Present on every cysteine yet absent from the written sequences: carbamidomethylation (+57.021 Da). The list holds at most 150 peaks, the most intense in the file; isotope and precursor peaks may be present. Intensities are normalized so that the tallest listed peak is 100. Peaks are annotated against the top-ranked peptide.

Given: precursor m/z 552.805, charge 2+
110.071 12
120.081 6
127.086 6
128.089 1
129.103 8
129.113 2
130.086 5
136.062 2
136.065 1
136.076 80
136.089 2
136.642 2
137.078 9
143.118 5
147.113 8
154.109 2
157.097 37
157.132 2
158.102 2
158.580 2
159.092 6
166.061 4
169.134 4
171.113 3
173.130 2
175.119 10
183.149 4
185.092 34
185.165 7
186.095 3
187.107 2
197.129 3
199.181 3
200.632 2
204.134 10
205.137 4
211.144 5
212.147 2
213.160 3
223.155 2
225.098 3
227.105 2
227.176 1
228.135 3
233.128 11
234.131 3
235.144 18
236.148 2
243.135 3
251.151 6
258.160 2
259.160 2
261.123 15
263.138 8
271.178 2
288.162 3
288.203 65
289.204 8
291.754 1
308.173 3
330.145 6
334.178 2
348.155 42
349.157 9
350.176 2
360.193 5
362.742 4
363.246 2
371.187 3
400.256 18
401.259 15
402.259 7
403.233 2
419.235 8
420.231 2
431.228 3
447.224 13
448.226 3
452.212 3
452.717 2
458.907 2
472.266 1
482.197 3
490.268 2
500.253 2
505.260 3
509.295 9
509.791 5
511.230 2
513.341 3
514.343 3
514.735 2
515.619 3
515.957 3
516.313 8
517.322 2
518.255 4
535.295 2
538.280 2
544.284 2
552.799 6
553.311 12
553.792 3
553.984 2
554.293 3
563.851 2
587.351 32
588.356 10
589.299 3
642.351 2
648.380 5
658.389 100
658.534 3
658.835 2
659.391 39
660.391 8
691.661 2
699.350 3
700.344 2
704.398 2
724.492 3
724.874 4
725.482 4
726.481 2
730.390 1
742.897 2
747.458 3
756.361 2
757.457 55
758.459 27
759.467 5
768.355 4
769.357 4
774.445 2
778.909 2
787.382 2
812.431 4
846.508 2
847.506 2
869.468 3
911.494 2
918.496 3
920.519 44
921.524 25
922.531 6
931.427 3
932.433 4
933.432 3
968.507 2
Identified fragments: 175.119 (y1 +R), 288.203 (y2 +L), 403.233 (y3 +D), 516.313 (y4 +L), 587.351 (y5 +A), 658.389 (y6 +A), 757.457 (y7 +V), 920.519 (y8 +Y), 509.295 (y9^2 +P), 185.092 (b2 +SP), 348.155 (b3 +Y), 447.224 (b4 +V), 589.299 (b6 +AA), 271.178 (y2-NH3), 330.145 (b3-H2O), 500.253 (b5-H2O), 157.097 (a2), 143.118 (int VA-CO), 171.113 (int VA), 233.128 (int PY-CO), 235.144 (int YV-CO), 261.123 (int PY), 263.138 (int YV), 334.178 (int YVA), 360.193 (int PYV), 431.228 (int PYVA), 129.113 (Imm-R), 136.076 (Imm-Y), 137.078 (Imm-Y isotope), 158.102 (a2 isotope), 186.095 (b2 isotope), 234.131 (int PY-CO isotope), 236.148 (int YV-CO isotope), 289.204 (y2 isotope), 349.157 (b3 isotope), 448.226 (b4 isotope), 588.356 (y5 isotope), 659.391 (y6 isotope), 660.391 (y6 2nd isotope), 758.459 (y7 isotope), 759.467 (y7 2nd isotope), 921.524 (y8 isotope), 922.531 (y8 2nd isotope)
Likeliest peptide: SPYVAALDLR, probability 0.99
Modifications: none
Neutral mass: 1103.595 Da
Residues the ladder does not order: none

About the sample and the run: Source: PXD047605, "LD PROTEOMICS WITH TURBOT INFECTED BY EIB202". The sample analysed here came from Scophthalmus maximus. Sample conditions: material: liver lipid droplets; time: 48 hours post-injection; treatment: PBS injection (control). Proteins were digested with trypsin. Fragment spectra were generated by HCD and measured on Q Exactive HF.